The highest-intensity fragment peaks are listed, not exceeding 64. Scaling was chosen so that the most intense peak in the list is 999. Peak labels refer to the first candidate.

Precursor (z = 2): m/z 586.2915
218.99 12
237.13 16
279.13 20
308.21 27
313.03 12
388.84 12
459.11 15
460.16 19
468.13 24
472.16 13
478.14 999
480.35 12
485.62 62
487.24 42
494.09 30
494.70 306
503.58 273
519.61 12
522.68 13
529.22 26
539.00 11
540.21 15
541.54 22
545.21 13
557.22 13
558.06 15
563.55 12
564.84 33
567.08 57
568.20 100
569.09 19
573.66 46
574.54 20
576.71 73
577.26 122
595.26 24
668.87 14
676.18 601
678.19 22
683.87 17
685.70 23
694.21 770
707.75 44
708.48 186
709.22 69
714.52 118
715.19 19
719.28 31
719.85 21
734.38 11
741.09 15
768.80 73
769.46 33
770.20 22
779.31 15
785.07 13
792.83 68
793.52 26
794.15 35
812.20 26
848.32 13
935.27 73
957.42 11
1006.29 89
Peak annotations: 478.14 y5, 494.09 b5, 494.70 b11-H2O++, 503.58 b11++, 567.08 a6, 595.26 b6, 676.18 b7-H2O, 678.19 y7, 694.21 b7, 935.27 b10, 1006.29 b11
Proposed sequence: DAHVATVPGSAF
Confidence: near certain
PTMs: none; Theoretical neutral mass: 1170.5669 Da; Backbone bonds with an ion: 5 of 11; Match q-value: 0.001; Source protein: Aminotransferase (aspB2, Q9HRM6); Residues: 339-350; Protein's organism: Halobacterium salinarum; Cleavage: one end was not made by the enzyme; Order taken from the database: D1-A5, P8-S10

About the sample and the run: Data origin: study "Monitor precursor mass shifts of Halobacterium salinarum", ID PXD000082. The study covers Halobacterium salinarum and Homo sapiens. Recorded for this sample: strain: NRC-1; material: gas vesicle-depleted cell lysate; medium: complex Halobacterium medium with trace metals (CM+). The proteins had been digested by trypsin. Mass spectrometer LTQ Orbitrap, fragmentation CID. Expect fragment mass errors of up to 0.5 m/z.